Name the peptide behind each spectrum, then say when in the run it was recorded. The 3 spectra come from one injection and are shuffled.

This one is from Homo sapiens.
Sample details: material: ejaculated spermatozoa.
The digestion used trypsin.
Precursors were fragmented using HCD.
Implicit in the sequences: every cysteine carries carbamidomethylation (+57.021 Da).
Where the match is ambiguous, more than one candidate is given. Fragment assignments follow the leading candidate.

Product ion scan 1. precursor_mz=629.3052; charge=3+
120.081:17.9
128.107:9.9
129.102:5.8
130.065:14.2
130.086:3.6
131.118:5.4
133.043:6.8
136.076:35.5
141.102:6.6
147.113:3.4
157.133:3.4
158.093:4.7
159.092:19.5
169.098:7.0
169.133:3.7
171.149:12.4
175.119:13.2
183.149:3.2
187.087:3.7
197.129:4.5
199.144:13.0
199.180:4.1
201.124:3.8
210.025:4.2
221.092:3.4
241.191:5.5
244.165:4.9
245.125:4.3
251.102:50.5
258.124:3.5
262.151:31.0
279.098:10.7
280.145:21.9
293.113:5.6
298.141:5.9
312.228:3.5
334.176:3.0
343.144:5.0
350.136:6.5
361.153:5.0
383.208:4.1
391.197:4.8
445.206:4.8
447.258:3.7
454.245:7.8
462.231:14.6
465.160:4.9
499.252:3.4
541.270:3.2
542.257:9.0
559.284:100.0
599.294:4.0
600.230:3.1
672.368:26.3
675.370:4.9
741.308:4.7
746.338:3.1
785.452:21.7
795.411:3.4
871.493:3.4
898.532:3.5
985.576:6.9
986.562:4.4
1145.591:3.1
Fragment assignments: {"175.119": "y1 +R", "262.151": "y2 +S", "391.197": "y3 +E", "462.231": "y4 +A", "559.284": "y5 +P", "280.145": "y5++", "672.368": "y6 +L", "785.452": "y7 +L", "898.532": "y8 +L", "985.576": "y9 +S", "1145.591": "y10 +C", "279.098": "b2 +DY", "465.160": "b4 +EG", "741.308": "b6 +YL", "158.093": "y1-NH3", "245.125": "y2-NH3", "445.206": "y4-NH3", "541.270": "y5-H2O", "542.257": "y5-NH3", "795.411": "y14-H2O++", "251.102": "a2", "141.102": "int(PA-CO)", "169.098": "int(PA)", "201.124": "int(SL)", "221.092": "int(GY)", "293.113": "int(YE)", "298.141": "int(PAE)", "334.176": "int(GYL)", "343.144": "int(LCS-H2O)", "350.136": "int(YEG)", "361.153": "int(LCS)", "133.043": "immonium C(cam)", "136.076": "immonium Y"}
Leading candidate: DYEGYLCSLLLPAESR (0.99)
Eluted at 60.3 min

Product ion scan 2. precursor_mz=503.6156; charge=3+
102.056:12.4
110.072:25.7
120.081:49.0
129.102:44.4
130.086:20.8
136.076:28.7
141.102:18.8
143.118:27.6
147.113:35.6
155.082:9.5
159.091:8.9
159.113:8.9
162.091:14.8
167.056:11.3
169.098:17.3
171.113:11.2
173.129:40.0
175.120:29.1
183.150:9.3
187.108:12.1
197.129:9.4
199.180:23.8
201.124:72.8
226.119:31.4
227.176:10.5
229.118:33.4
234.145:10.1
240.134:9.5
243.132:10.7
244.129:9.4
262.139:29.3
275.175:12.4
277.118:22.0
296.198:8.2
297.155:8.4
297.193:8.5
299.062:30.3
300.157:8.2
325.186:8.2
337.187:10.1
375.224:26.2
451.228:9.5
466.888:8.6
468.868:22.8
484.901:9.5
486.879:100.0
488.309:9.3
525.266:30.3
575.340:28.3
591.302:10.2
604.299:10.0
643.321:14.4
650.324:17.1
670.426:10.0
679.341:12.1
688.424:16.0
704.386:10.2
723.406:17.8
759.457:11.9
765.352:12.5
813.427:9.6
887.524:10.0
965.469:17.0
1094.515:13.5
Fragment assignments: {"147.113": "y1 +K", "262.139": "y2 +D", "375.224": "y3 +L", "488.309": "y4 +I", "575.340": "y5 +S", "688.424": "y6 +L", "759.457": "y7 +A", "887.524": "y9 +GA", "229.118": "b2 +VE", "300.157": "b3 +A", "525.266": "b6 +PAG", "679.341": "b8 +PG", "129.102": "y1-H2O", "130.086": "y1-NH3", "244.129": "y2-H2O", "201.124": "a2", "226.119": "int(PAG)", "240.134": "int(APA)", "297.155": "int(APAG)", "451.228": "int(PAGPGA)", "102.056": "immonium E"}
Leading candidate: VEAPAGPGAALSILDK (0.99)
Eluted at 44.7 min

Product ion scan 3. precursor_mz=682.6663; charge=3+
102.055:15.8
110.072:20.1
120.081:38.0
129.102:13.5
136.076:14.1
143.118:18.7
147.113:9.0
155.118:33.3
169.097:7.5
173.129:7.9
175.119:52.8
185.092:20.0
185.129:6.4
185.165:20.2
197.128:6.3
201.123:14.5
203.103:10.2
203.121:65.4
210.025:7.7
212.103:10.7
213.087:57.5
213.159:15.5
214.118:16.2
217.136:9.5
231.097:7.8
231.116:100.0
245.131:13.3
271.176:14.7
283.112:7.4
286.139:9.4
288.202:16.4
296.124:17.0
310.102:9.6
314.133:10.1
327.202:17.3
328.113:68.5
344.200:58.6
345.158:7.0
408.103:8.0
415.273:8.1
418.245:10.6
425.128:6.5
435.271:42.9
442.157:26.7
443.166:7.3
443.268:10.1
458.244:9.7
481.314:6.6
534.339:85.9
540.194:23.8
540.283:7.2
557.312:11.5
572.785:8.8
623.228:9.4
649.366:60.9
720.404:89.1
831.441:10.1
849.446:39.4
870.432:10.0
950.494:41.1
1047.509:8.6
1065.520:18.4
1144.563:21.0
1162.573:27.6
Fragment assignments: {"175.119": "y1 +R", "288.202": "y2 +L", "435.271": "y3 +F", "534.339": "y4 +V", "649.366": "y5 +D", "720.404": "y6 +A", "849.446": "y7 +E", "950.494": "y8 +T", "1065.520": "y9 +D", "1162.573": "y10 +P", "231.116": "b2 +VM", "344.200": "b3 +L", "443.268": "b4 +V", "557.312": "b5 +N", "271.176": "y2-NH3", "418.245": "y3-NH3", "831.441": "y7-H2O", "1047.509": "y9-H2O", "1144.563": "y10-H2O", "572.785": "y10-H2O++", "540.283": "b5-NH3", "203.121": "a2", "415.273": "a4", "185.092": "int(PD-CO)", "185.165": "int(LV-CO)", "203.103": "int(TE-CO)", "212.103": "int(NP)", "213.087": "int(PD)", "213.159": "int(LV)", "214.118": "int(VN)", "217.136": "int(ML-CO)", "231.097": "int(TE)", "245.131": "int(ML)", "286.139": "int(ADV)", "296.124": "int(PDT-H2O)", "314.133": "int(PDT)", "327.202": "int(LVN)", "328.113": "int(PDD)", "442.157": "int(NPDD)", "458.244": "int(MLVN)", "540.194": "int(PDDPD)", "102.055": "immonium E", "120.081": "immonium F"}
Leading candidate: VMLVNPDDPDTEADVFLR (0.99)
Eluted at 51.2 min